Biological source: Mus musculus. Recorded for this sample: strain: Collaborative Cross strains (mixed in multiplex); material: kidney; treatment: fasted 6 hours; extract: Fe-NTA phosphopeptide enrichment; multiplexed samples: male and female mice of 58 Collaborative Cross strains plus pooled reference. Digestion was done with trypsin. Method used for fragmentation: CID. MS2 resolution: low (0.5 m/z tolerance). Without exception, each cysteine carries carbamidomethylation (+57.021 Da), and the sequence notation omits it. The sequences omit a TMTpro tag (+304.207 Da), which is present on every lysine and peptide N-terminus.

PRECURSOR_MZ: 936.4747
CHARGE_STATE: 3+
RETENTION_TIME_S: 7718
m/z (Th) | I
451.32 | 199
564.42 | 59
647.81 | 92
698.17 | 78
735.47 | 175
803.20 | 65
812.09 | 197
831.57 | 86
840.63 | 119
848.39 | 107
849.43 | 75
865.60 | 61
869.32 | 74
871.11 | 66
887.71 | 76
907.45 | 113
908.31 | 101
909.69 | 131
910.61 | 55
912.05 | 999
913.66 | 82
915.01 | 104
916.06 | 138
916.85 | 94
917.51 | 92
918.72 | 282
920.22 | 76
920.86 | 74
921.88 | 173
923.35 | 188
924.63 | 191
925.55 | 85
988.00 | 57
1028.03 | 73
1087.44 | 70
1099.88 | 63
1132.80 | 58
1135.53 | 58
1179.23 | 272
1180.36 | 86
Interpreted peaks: y1 +K = 451.32, y2 +L = 564.42, y4 +GN = 735.47, y5 +L = 848.39, y13++ = 871.11, b8++ = 647.81, b11++ +TQV = 812.09, b12++ +G = 840.63, b13-H2O++ = 915.01, b15-H3PO4++ = 988.00, b15-H2O++ = 1028.03, y5-NH3 or b12-H2O++ = 831.57, y5 13C = 849.43
Top candidate: EDEMEENLTQVGS[Phospho]ILGNLK [85%]
PTMs: phosphorylation on S13
Elemental formula: C104[13C]14H198N25[15N]4O44PS
Monoisotopic mass: 2806.3957 Da
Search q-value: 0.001
From protein: Synaptosomal-associated protein 23 (Snap23, O09044)
Residues: 148-166
Protein's organism: Mus musculus